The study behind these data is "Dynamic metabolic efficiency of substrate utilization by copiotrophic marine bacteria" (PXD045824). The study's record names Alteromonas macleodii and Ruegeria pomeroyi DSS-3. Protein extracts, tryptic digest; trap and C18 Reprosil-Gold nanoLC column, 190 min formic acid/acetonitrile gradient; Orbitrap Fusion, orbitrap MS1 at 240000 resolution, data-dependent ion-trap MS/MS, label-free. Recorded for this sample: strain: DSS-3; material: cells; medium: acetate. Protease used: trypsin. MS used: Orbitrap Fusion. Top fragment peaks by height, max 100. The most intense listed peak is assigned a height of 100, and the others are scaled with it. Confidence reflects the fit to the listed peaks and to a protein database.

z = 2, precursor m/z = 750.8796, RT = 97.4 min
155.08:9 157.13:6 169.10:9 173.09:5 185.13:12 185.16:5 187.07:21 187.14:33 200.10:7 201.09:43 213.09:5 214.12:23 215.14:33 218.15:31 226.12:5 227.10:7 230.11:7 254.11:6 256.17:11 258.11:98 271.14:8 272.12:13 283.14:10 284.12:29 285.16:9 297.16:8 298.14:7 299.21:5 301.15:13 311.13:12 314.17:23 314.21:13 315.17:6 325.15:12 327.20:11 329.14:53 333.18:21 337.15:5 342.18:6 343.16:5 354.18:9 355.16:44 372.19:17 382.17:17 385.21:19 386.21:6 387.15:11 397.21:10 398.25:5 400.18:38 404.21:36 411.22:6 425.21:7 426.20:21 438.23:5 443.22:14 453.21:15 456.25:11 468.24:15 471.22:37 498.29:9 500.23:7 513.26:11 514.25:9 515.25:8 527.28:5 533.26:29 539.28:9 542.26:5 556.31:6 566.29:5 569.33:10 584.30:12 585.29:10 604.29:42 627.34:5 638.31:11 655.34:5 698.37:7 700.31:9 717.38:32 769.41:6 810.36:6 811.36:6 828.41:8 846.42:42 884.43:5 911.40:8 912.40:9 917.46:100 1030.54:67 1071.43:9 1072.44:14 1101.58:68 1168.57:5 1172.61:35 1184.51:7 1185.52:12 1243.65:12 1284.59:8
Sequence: AGEAAALAELAEADAK - firm, 99%
Mods: none; Precursor error: -1.4 ppm; Intensity explained: 66%; Measured neutral mass: 1499.745 Da
Peak annotations:
157.13,AL-CO internal
173.09,EA-CO internal
185.13,AL internal
187.07,GE internal
201.09,EA internal
214.12,AAA internal
218.15,y2+
230.11,a3+
254.11,EAA-H2O internal
256.17,AAL internal
258.11,b3+
272.12,EAA internal
301.15,a4+
311.13,b4-H2O+
314.17,LAE internal
315.17,y3-H2O+
327.20,AAAL internal
329.14,b4+
333.18,y3+
343.16,EAAA internal
372.19,a5+
382.17,b5-H2O+
385.21,ALAE internal
386.21,y4-H2O+
387.15,AEAD internal
400.18,b5+
404.21,y4+
443.22,a6+
453.21,b6-H2O+
471.22,b6+
515.25,y5-H2O+
533.26,y5+
556.31,a7+
566.29,b7-H2O+
584.30,b7+
604.29,y6+
655.34,b8+
717.38,y7+
828.41,y8-H2O+
846.42,y8+
917.46,y9+
1030.54,y10+
1101.58,y11+
1172.61,y12+
1243.65,y13+
Probably mixed in: TIVLC[+57.0215]TGDMGFGAR [z=2] - b2+ 215.14, b3+ 314.21, y6+ 638.31, y8+ 810.36, y9+ 911.40, y10+ 1071.43, y11+ 1184.51